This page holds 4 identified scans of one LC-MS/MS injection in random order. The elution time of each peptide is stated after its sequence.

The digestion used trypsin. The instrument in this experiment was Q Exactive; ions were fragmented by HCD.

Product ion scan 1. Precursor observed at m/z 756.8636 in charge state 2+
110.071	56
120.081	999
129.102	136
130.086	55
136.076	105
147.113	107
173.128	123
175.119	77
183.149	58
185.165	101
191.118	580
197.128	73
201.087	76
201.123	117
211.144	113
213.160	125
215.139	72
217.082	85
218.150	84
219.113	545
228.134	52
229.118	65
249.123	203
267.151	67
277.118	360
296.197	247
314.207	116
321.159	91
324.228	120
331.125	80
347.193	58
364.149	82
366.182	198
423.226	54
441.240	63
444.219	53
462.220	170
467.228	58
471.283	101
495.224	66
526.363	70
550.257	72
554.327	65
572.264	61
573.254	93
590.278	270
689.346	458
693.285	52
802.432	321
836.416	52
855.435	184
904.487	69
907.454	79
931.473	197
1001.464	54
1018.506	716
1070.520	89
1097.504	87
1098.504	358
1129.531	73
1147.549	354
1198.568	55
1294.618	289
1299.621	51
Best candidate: AFFESEIVQDEAK
Confidence in the match: 99%
Fragment ions: immonium F 120.08, y1-H2O 129.10, y1-NH3 130.09, y1 147.11, internal-IV-CO 185.17, a2 191.12, internal-EA 201.09, y2-NH3 201.12, internal-IV 213.16, internal-ES 217.08, y2 218.15, b2 219.11, internal-VQ 228.13, internal-FE-CO 249.12, internal-FE 277.12, y3 347.19, internal-FES 364.15, b3 366.18, y4 462.22, a4 467.23, b4 495.22, y5-H2O 572.26, y5-NH3 573.25, y5 590.28, y6 689.35, b6-H2O 693.29, y7 802.43, y8 931.47, y9 1018.51, y10-H2O 1129.53, y10 1147.55, y11 1294.62
Elution time: 146.7 minutes

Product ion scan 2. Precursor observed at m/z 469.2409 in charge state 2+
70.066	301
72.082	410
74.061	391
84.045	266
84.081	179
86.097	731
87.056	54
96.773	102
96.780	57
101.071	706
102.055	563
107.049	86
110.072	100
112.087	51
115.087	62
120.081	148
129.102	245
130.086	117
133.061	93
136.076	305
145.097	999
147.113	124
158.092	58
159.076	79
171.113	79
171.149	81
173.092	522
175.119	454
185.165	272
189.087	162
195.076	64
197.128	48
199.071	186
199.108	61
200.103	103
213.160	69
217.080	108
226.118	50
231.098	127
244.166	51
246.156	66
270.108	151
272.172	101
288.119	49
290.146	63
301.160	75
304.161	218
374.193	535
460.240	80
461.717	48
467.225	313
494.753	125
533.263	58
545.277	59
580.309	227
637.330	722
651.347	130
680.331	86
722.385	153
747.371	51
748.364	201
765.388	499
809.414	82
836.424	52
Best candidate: TAQGLYER
Confidence in the match: 99%
Fragment ions: a1 74.06, immonium E-H2O 84.05, immonium L/I 86.10, immonium Q 101.07, immonium E 102.06, immonium R-NH3 112.09, immonium Y 136.08, a2 145.10, y1-NH3 158.09, internal-GL 171.11, b2 173.09, y1 175.12, internal-AQ 200.10, y2 304.16, y6-H2O++ 374.19, precursor-H2O++ 460.24, y3 467.23, y4 580.31, y5 637.33, y6-NH3 748.36, y6 765.39, y7 836.42
Elution time: 59.1 minutes

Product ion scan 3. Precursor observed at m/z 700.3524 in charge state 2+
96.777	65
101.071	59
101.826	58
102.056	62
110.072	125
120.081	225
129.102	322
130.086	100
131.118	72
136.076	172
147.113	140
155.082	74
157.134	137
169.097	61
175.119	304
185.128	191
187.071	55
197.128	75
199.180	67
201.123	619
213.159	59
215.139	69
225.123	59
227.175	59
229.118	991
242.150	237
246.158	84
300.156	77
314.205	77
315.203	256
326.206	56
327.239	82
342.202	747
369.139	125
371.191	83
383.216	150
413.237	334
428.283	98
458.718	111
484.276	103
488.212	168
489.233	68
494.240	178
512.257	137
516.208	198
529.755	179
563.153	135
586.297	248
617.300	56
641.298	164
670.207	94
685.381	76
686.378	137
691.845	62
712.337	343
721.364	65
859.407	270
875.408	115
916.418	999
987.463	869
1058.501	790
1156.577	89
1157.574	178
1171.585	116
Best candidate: DLLAAGFAEEHAR
Confidence in the match: 99%
Fragment ions: immonium E 102.06, immonium H 110.07, immonium F 120.08, internal-LA-CO 157.13, y1 175.12, internal-LA 185.13, internal-LL-CO 199.18, a2 201.12, internal-LL 227.18, b2 229.12, y2 246.16, a3 314.21, b3 342.20, y3 383.22, b4 413.24, y8++ 458.72, b5 484.28, y9++ 494.24, y4 512.26, y10++ 529.76, y11++ 586.30, y5 641.30, precursor-NH3++ 691.85, y6 712.34, y7 859.41, y8 916.42, y9 987.46, y10 1058.50, y11 1171.59
Elution time: 131.3 minutes

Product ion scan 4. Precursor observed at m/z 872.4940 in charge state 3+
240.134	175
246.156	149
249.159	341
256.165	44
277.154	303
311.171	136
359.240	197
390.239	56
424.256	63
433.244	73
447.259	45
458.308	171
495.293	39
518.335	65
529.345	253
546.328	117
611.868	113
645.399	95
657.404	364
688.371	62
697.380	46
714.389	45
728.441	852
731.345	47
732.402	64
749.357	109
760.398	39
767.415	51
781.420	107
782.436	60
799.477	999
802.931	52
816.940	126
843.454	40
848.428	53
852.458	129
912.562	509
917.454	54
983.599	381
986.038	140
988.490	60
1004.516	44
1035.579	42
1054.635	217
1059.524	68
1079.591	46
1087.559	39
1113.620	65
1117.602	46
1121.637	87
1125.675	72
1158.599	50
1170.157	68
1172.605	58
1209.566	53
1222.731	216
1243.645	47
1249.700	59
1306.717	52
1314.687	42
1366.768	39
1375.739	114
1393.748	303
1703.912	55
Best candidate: YLLGVVPHEIGAGSPAAALAAQAVLAR
Confidence in the match: 99%
Fragment ions: internal-PAA 240.13, y2 246.16, a2 249.16, internal-GVV 256.17, b2 277.15, internal-PAAA 311.17, y3 359.24, b3 390.24, internal-PAAAL 424.26, b4 447.26, y4 458.31, internal-PAAALA 495.29, a5 518.34, y5 529.35, b5 546.33, y13++ 611.87, b6 645.40, y6 657.40, b14-H2O++ 688.37, b14++ 697.38, y7 728.44, b16++ 781.42, y8 799.48, b17++ 816.94, b18-H2O++ 843.45, b18++ 852.46, y9 912.56, y10 983.60, y21++ 986.04, y22++ 1035.58, y11 1054.64, b23++ 1079.59, y24++ 1113.62, b10 1121.64, y12 1125.68, y25++ 1170.16, y13 1222.73, b12 1249.70, b13 1306.72, y15 1366.77, b14-H2O 1375.74, b14 1393.75, b18 1703.91
Elution time: 210.8 minutes